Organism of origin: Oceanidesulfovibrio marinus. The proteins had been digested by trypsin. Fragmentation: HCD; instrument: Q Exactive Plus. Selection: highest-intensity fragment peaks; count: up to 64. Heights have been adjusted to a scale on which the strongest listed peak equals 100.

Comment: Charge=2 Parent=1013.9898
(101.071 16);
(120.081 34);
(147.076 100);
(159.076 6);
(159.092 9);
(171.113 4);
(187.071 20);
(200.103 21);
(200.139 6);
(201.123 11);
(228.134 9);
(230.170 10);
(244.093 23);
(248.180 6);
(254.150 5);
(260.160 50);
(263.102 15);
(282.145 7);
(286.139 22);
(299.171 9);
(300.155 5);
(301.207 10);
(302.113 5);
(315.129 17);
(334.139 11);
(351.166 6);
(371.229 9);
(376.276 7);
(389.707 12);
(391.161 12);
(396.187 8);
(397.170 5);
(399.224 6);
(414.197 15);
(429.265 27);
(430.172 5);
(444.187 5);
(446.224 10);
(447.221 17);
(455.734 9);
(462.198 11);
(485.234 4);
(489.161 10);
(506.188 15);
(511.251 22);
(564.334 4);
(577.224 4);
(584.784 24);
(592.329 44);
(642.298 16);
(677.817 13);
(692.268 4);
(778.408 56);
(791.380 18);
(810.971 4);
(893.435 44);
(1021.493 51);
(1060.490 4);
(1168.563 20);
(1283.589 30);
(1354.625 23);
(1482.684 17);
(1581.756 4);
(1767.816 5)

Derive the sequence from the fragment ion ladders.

The precursor, m/z 1013.9898 with charge state 2+, has neutral mass 2025.965 Da.

Reading from the C-terminal end, the y series starts at water plus a proton (19.018):
y1 147.076: +128.058 = Q
y2 260.160: +113.084 = L/I
y? 446.224: +186.064 = a gap consistent with W, or A + D, or E + G
What is left from the last y ion to MH+: 1580.75 = a gap that this step does not resolve

b ladder (N-terminus first), start = proton (1.007):
b1 301.207: +300.200 = A with the terminal +229.16
b2 429.265: +128.058 = Q
b3 592.329: +163.064 = Y
b4 778.408: +186.079 = W
b5 893.435: +115.027 = D
b6 1021.493: +128.058 = Q
b7 1168.563: +147.070 = F
b8 1283.589: +115.026 = D
b9 1354.625: +71.036 = A
b10 1482.684: +128.059 = Q
b11 1581.756: +99.072 = V
b? 1767.816: +186.060 = a gap consistent with W, or A + D, or E + G
Mass difference, last b ion to MH+ minus H2O: 241.15 = a gap consistent with L/I + Q

Result: [+229.1629]-AQYWDQFDAQV<gap 186.060>LQ, incomplete where a mass is shown. L = Leu or Ile.

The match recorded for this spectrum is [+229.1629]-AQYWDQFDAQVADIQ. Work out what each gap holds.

The gap of 186.060 is AD, calculated 186.064.
The whole peptide comes to 2025.964 Da, against 2025.965 measured.

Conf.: very strong, 99%
Matched peaks: 147.076 y(1), 260.160 y(2), 446.224 y(4), 301.207 b(1), 429.265 b(2), 592.329 b(3), 778.408 b(4), 893.435 b(5), 1021.493 b(6), 1168.563 b(7), 1283.589 b(8), 1354.625 b(9), 1482.684 b(10), 1581.756 b(11), 1767.816 b(13), 564.334 a(3), 159.076 internal DA-28, 171.113 internal VA, 187.071 internal DA, 200.103 internal AQ, 200.139 internal QV-28, 228.134 internal QV, 244.093 internal DQ, 263.102 internal FD, 286.139 internal VAD, 299.171 internal AQV, 300.155 internal ADI, 302.113 internal WD, 315.129 internal DAQ, 334.139 internal FDA, 391.161 internal DQF, 399.224 internal VADI, 414.197 internal DAQV, 430.172 internal WDQ, 462.198 internal QFDA, 506.188 internal DQFD, 101.071 imm(Q), 120.081 imm(F), 159.092 imm(W), 230.170 intact tag